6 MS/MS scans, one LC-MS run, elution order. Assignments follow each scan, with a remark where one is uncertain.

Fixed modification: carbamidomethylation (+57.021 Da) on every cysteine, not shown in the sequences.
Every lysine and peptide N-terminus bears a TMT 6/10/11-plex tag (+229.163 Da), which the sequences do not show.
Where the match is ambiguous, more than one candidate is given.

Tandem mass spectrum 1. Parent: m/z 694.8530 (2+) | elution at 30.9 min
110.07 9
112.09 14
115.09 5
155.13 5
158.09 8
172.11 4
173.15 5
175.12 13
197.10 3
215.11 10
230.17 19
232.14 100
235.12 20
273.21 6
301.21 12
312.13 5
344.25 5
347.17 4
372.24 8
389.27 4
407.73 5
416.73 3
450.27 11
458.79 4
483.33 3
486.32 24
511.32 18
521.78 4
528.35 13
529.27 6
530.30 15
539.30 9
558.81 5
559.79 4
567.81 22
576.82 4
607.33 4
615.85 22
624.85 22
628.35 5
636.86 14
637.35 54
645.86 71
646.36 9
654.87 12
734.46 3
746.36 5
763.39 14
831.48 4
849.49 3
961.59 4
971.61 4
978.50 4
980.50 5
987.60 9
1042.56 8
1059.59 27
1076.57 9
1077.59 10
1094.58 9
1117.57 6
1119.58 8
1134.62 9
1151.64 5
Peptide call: AARPHS[+79.9663]IDGR (almost certain, 99%)
Theoretical neutral mass: 1387.6925 Da
Peptide ends: one end was not made by the enzyme
Marked peaks:
110.07 9 immonium H
112.09 14 immonium R-NH3
115.09 5 n/a
155.13 5 n/a
158.09 8 y1-NH3
172.11 4 n/a
173.15 5 n/a
175.12 13 y1
197.10 3 n/a
215.11 10 y2-NH3
230.17 19 intact tag
232.14 100 y2
235.12 20 int PH
273.21 6 a1
301.21 12 b1
312.13 5 n/a
344.25 5 a2
347.17 4 y3
372.24 8 b2
389.27 4 n/a
407.73 5 n/a
416.73 3 n/a
450.27 11 n/a
458.79 4 n/a
483.33 3 n/a
486.32 24 n/a
511.32 18 b3-NH3
521.78 4 n/a
528.35 13 b3
529.27 6 y5-H3PO4
530.30 15 b8-H3PO4++
539.30 9 n/a
558.81 5 b9-H3PO4++
559.79 4 n/a
567.81 22 n/a
576.82 4 n/a
607.33 4 n/a
615.85 22 n/a
624.85 22 n/a
628.35 5 n/a
636.86 14 n/a
637.35 54 n/a
645.86 71 precursor-H3PO4++
646.36 9 n/a
654.87 12 n/a
734.46 3 n/a
746.36 5 n/a
763.39 14 y7-H3PO4
831.48 4 b6-H3PO4
849.49 3 n/a
961.59 4 n/a
971.61 4 n/a
978.50 4 n/a
980.50 5 n/a
987.60 9 n/a
1042.56 8 n/a
1059.59 27 b8-H3PO4
1076.57 9 n/a
1077.59 10 n/a
1094.58 9 n/a
1117.57 6 n/a
1119.58 8 n/a
1134.62 9 n/a
1151.64 5 n/a

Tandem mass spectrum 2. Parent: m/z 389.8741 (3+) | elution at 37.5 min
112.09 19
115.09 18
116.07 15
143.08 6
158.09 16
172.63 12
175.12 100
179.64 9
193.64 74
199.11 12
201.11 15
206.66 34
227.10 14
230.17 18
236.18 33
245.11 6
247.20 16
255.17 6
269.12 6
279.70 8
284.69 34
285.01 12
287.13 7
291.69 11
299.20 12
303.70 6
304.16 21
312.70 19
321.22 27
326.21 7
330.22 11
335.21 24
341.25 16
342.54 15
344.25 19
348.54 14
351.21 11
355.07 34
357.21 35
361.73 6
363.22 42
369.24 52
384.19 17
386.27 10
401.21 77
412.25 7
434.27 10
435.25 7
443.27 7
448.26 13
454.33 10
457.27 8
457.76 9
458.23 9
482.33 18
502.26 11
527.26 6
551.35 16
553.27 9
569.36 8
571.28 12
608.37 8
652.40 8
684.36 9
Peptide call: RIS[+79.9663]TPER (highly likely, 90%); alternatively RIST[+79.9663]PER (less likely, 5%)
The doubt is over which residue is modified.
Theoretical neutral mass: 1166.6012 Da
Peptide ends: one end was not made by the enzyme
Marked peaks for the leading candidate:
112.09 19 immonium R-NH3
115.09 18 n/a
116.07 15 n/a
143.08 6 n/a
158.09 16 y1-NH3
172.63 12 n/a
175.12 100 y1
179.64 9 n/a
193.64 74 b1++
199.11 12 int TP
201.11 15 y3++
206.66 34 n/a
227.10 14 int PE
230.17 18 intact tag
236.18 33 n/a
245.11 6 n/a
247.20 16 n/a
255.17 6 n/a
269.12 6 n/a
279.70 8 n/a
284.69 34 b3-H3PO4++
285.01 12 n/a
287.13 7 y2-NH3
291.69 11 n/a
299.20 12 n/a
303.70 6 n/a
304.16 21 y2
312.70 19 n/a
321.22 27 n/a
326.21 7 n/a
330.22 11 n/a
335.21 24 b4-H3PO4++
341.25 16 n/a
342.54 15 n/a
344.25 19 n/a
348.54 14 n/a
351.21 11 n/a
355.07 34 n/a
357.21 35 precursor-H3PO4+++
361.73 6 n/a
363.22 42 n/a
369.24 52 n/a
384.19 17 y3-NH3
386.27 10 b1
401.21 77 y3
412.25 7 n/a
434.27 10 n/a
435.25 7 n/a
443.27 7 n/a
448.26 13 b6-H3PO4++
454.33 10 n/a
457.27 8 n/a
457.76 9 n/a
458.23 9 n/a
482.33 18 b2-NH3
502.26 11 y4
527.26 6 n/a
551.35 16 n/a
553.27 9 n/a
569.36 8 n/a
571.28 12 y5-H3PO4
608.37 8 n/a
652.40 8 n/a
684.36 9 y6-H3PO4

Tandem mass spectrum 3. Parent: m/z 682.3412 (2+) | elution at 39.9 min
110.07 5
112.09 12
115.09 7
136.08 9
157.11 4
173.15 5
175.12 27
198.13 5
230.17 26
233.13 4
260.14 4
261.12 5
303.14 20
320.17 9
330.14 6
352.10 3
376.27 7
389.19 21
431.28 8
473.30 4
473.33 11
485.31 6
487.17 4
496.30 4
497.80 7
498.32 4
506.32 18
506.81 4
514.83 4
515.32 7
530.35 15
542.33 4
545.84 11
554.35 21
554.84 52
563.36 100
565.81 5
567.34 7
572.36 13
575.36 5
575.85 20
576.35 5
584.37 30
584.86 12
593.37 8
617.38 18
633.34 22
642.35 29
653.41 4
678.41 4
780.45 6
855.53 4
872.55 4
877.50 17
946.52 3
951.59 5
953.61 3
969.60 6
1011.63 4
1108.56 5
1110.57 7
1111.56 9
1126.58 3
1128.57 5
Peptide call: unknown

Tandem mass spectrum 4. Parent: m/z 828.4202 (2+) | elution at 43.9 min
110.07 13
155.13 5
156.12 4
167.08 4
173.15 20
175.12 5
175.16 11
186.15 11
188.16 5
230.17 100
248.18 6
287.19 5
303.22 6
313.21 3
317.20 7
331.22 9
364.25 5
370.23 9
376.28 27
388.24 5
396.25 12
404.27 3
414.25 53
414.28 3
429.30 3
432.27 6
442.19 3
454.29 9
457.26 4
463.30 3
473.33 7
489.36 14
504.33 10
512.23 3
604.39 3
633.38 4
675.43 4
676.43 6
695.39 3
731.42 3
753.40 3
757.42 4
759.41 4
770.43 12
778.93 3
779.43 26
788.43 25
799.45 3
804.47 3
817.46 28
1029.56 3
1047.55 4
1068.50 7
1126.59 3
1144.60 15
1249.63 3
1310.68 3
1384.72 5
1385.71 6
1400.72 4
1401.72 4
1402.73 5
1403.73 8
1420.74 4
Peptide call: TTPT[+79.9663]Q[+0.9840]PSEQK (about even, 45%); alternatively TT[+79.9663]PTQPSEQK with an M+1 precursor (less likely, 30%); alternatively TTPT[+79.9663]QPSEQK with an M+1 precursor (less likely, 10%); alternatively none of these (less likely, 15%)
Marked peaks for the leading candidate:
110.07 13 n/a
155.13 5 n/a
156.12 4 n/a
167.08 4 n/a
173.15 20 n/a
175.12 5 n/a
175.16 11 n/a
186.15 11 n/a
188.16 5 n/a
230.17 100 intact tag
248.18 6 n/a
287.19 5 n/a
303.22 6 a1
313.21 3 n/a
317.20 7 n/a
331.22 9 b1
364.25 5 n/a
370.23 9 n/a
376.28 27 y1
388.24 5 n/a
396.25 12 n/a
404.27 3 a2
414.25 53 b2-H2O
414.28 3 n/a
429.30 3 n/a
432.27 6 b2
442.19 3 int PSEQ
454.29 9 n/a
457.26 4 n/a
463.30 3 n/a
473.33 7 n/a
489.36 14 n/a
504.33 10 y2
512.23 3 n/a
604.39 3 n/a
633.38 4 y3
675.43 4 n/a
676.43 6 n/a
695.39 3 n/a
731.42 3 n/a
753.40 3 n/a
757.42 4 n/a
759.41 4 n/a
770.43 12 n/a
778.93 3 n/a
779.43 26 precursor-H3PO4++
788.43 25 n/a
799.45 3 y5-H2O
804.47 3 n/a
817.46 28 y5
1029.56 3 n/a
1047.55 4 n/a
1068.50 7 n/a
1126.59 3 y8-H3PO4
1144.60 15 n/a
1249.63 3 n/a
1310.68 3 n/a
1384.72 5 n/a
1385.71 6 n/a
1400.72 4 n/a
1401.72 4 n/a
1402.73 5 n/a
1403.73 8 n/a
1420.74 4 n/a

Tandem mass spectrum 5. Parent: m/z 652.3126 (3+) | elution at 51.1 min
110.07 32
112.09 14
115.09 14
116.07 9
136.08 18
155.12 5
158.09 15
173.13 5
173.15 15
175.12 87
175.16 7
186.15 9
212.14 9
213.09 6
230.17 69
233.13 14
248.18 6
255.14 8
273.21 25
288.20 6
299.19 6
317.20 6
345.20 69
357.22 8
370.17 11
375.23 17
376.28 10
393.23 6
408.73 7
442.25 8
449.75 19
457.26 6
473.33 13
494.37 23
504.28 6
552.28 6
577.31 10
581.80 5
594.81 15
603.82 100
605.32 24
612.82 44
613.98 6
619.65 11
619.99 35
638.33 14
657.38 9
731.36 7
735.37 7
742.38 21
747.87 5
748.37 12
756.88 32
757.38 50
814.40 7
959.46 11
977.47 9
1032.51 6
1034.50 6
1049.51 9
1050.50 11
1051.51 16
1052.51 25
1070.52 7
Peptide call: DPYGSLDRHT[+79.9663]Q[+0.9840]TVR (about even, 55%); alternatively none of these (about even, 45%)
Marked peaks:
110.07 32 immonium H
112.09 14 immonium R-NH3
115.09 14 n/a
116.07 9 n/a
136.08 18 immonium Y
155.12 5 n/a
158.09 15 y1-NH3
173.13 5 n/a
173.15 15 n/a
175.12 87 y1
175.16 7 n/a
186.15 9 n/a
212.14 9 n/a
213.09 6 n/a
230.17 69 intact tag
233.13 14 n/a
248.18 6 n/a
255.14 8 n/a
273.21 25 n/a
288.20 6 n/a
299.19 6 n/a
317.20 6 a1
345.20 69 b1
357.22 8 y3-H2O
370.17 11 n/a
375.23 17 y3
376.28 10 n/a
393.23 6 n/a
408.73 7 n/a
442.25 8 b2
449.75 19 n/a
457.26 6 n/a
473.33 13 n/a
494.37 23 n/a
504.28 6 y4
552.28 6 n/a
577.31 10 a3
581.80 5 n/a
594.81 15 n/a
603.82 100 n/a
605.32 24 b3
612.82 44 n/a
613.98 6 n/a
619.65 11 precursor-H3PO4+++
619.99 35 n/a
638.33 14 n/a
657.38 9 n/a
731.36 7 b5-H2O
735.37 7 n/a
742.38 21 n/a
747.87 5 n/a
748.37 12 n/a
756.88 32 y13-H3PO4++
757.38 50 y13-H3PO4++ M+1
814.40 7 n/a
959.46 11 b7-H2O
977.47 9 b7
1032.51 6 n/a
1034.50 6 n/a
1049.51 9 n/a
1050.50 11 n/a
1051.51 16 n/a
1052.51 25 n/a
1070.52 7 n/a

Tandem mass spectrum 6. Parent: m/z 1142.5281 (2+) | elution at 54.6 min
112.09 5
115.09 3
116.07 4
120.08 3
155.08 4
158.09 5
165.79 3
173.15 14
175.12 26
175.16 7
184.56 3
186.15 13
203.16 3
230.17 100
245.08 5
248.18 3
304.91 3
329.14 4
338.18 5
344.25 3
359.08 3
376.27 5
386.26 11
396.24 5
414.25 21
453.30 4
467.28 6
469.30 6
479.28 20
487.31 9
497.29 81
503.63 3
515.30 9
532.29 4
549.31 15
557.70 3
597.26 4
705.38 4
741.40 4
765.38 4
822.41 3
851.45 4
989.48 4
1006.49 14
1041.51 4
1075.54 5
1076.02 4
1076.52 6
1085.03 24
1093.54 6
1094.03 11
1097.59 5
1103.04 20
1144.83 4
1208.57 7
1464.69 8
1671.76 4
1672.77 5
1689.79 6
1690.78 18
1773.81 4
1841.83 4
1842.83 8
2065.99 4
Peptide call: PSTPEQQNS[+79.9663]PSGSEQFVR (about even, 55%); alternatively PST[+79.9663]PEQQNSPSGSEQFVR (about even, 40%)
The doubt is over which residue is modified.
Marked peaks for the leading candidate:
112.09 5 immonium R-NH3
115.09 3 n/a
116.07 4 n/a
120.08 3 immonium F
155.08 4 n/a
158.09 5 y1-NH3
165.79 3 n/a
173.15 14 n/a
175.12 26 y1
175.16 7 n/a
184.56 3 n/a
186.15 13 n/a
203.16 3 n/a
230.17 100 intact tag
245.08 5 n/a
248.18 3 n/a
304.91 3 n/a
329.14 4 int PSGS
338.18 5 n/a
344.25 3 n/a
359.08 3 n/a
376.27 5 n/a
386.26 11 a2
396.24 5 b2-H2O
414.25 21 b2
453.30 4 n/a
467.28 6 n/a
469.30 6 n/a
479.28 20 n/a
487.31 9 a3
497.29 81 b3-H2O
503.63 3 n/a
515.30 9 b3
532.29 4 y4-NH3
549.31 15 y4
557.70 3 n/a
597.26 4 int PEQQN
705.38 4 n/a
741.40 4 b5
765.38 4 y6
822.41 3 y7
851.45 4 b6-H2O
989.48 4 y9-NH3
1006.49 14 y9
1041.51 4 n/a
1075.54 5 n/a
1076.02 4 n/a
1076.52 6 n/a
1085.03 24 n/a
1093.54 6 precursor-H3PO4++
1094.03 11 precursor-H3PO4++ M+1
1097.59 5 n/a
1103.04 20 n/a
1144.83 4 n/a
1208.57 7 n/a
1464.69 8 n/a
1671.76 4 y15-H3PO4
1672.77 5 y15-H3PO4 M+1
1689.79 6 n/a
1690.78 18 n/a
1773.81 4 n/a
1841.83 4 n/a
1842.83 8 n/a
2065.99 4 n/a

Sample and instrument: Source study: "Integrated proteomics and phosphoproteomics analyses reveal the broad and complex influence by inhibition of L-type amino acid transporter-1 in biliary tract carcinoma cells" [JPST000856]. The sample comes from Homo sapiens. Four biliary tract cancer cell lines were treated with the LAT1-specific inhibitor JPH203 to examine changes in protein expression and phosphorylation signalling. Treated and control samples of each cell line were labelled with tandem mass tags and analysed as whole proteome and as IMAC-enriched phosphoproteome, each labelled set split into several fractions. Sample details: strain: HuCCT1; material: biliary tract cancer cells; extract: IMAC phosphopeptide enrichment. Cleaved with trypsin. Mass spectrometer used: Q Exactive.